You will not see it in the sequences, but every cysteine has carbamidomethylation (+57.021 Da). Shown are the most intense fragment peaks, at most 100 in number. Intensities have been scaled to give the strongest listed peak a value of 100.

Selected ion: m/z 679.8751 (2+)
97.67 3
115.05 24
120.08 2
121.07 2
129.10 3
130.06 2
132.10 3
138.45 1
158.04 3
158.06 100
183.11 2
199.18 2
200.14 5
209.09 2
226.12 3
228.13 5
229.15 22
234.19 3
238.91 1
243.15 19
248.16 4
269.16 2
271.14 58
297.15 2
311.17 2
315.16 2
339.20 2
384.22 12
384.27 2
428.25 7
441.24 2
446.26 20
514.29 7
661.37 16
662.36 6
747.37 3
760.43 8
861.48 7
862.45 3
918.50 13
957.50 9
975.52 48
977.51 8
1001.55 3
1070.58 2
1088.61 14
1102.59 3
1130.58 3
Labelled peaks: 115.05 int GG, 120.08 imm. F, 130.06 a1, 132.10 y1, 158.06 b1, 228.13 int LGG, 229.15 y2, 243.15 a2, 271.14 b2, 315.16 int GGTV, 384.22 b3, 441.24 b4, 514.29 y4, 661.37 y5, 760.43 y6, 861.48 y7, 918.50 y8, 957.50 y9-H2O, 975.52 y9, 1001.55 b9, 1088.61 y10, 1130.58 b10
Putative peptide: (carb)-NILGGTVFREPI
Est. probability: 0.99
Molecular formula: C61H99N17O18 | Mass error: +0.2 ppm | Share of listed intensity explained: 80% | Bond coverage: 11 of 11 | Precursor neutral mass: 1357.736 Da | Order taken from the database: none

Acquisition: The material is from Homo sapiens. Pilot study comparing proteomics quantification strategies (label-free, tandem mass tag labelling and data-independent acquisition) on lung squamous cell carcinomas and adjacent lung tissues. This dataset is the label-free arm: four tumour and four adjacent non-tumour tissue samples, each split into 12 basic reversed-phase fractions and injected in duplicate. Conditions of this sample: material: lung tissue; clinical group: lung squamous cell carcinoma tumor; method: label-free LC-MS/MS, Q Exactive, basic reversed-phase fractionation; fraction: bRPLC fraction 02. The fragmentation method was HCD.